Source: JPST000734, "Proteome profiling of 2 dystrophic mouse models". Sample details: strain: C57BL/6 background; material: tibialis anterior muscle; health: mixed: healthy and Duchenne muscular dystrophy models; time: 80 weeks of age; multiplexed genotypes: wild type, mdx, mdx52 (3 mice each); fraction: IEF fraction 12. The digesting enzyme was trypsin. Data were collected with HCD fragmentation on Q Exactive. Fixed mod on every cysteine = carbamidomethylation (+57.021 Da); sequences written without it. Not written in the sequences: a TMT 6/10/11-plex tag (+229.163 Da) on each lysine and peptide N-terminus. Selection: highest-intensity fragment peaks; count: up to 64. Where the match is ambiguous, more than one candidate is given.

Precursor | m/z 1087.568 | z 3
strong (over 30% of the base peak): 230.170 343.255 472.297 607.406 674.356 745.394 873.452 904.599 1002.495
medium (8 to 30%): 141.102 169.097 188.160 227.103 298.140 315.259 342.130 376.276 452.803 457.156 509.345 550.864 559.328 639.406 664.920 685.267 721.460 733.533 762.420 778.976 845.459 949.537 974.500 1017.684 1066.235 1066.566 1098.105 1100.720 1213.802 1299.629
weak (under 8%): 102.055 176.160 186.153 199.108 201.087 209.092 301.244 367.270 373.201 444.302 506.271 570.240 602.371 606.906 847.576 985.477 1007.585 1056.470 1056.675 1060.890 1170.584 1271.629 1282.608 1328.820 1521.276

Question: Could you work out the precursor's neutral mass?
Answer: Neutral mass: 3259.682 Da; formula: (m/z − 1.00728) × 3.

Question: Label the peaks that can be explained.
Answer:
- 376.28: y1 +K
- 733.53: y2 +K
- 367.27: y2²⁺
- 847.58: y3 +N
- 904.60: y4 +G
- 452.80: y4²⁺
- 1017.68: y5 +L
- 509.35: y5²⁺
- 639.41: y7²⁺ +IM(+15.99)
- 343.26: b1 +I
- 472.30: b2 +E
- 559.33: b3 +S
- 674.36: b4 +D
- 745.39: b5 +A
- 873.45: b6 +Q
- 1002.50: b7 +E
- 1170.58: b9 +PA
- 1299.63: b10 +E
- 1100.72: y6-CH4SO
- 1213.80: y7-CH4SO
- 607.41: y7-CH4SO²⁺
- 985.48: b7-NH3
- 1282.61: b10-NH3
- 315.26: a1
- 444.30: a2
- 845.46: a6
- 974.50: a7
- 1271.63: a10
- 1066.24: p-CH4SO³⁺
- 141.10: int PA-CO
- 169.10: int PA
- 199.11: int EP-CO
- 201.09: int AE
- 209.09: int EP-H2O
- 227.10: int EP
- 298.14: int EPA
- 342.13: int PED
- 457.16: int PEDD
- 570.24: int PEDDL
- 685.27: int PEDDLD
- 102.06: Imm-E
- 230.17: cleaved tag
- 1066.57: p-CH4SO³⁺ iso1

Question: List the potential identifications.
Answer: IESDAQEPAEPEDDLDIM(+15.99)LGNKK 99%

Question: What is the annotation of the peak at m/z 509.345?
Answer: The peak at m/z 509.345 is y5²⁺: the last 5 residues (LGNKK), charge 2+.